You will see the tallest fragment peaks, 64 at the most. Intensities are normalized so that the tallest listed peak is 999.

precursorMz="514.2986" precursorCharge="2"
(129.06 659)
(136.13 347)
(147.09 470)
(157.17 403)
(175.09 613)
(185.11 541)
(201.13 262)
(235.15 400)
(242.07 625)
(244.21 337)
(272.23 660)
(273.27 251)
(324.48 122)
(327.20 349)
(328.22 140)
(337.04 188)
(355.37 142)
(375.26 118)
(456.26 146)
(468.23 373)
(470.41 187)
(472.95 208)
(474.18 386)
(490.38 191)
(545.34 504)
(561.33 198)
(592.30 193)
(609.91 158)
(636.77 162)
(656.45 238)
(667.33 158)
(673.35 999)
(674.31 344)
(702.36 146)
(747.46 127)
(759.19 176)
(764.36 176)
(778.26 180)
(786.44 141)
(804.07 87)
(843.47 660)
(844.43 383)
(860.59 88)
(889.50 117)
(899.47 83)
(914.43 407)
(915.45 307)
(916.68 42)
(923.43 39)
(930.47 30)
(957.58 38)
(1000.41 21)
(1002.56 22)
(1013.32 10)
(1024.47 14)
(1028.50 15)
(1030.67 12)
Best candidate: QLLSPKGER (0.98)
Chemical formula: C44H78N14O14 | Calculated monoisotopic mass: 1026.5822 Da | Matched intensity: 28% | Bond coverage: 5 of 8
Matched peaks: {"y1+": 175.09, "y6+": 673.35, "y7+": 786.44, "y8+": 899.47, "b2+": 242.07, "b3+": 355.37, "b6+": 667.33, "y1-H2O+": 157.17, "a3+": 327.20, "b3-H2O+ or y6++": 337.04, "y6+ 13C": 674.31}

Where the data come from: Sampled organism(s): Homo sapiens. Recorded for this sample: strain: HEK; material: cell lysate; extract: GFP-Trap immunoprecipitation, on-bead trypsin/LysC digest; time: 2 days after transfection. The digestion used trypsin. The mass spectrometer used was Orbitrap Fusion, with HCD as the fragmentation method. Fragment tolerance: 0.5 m/z.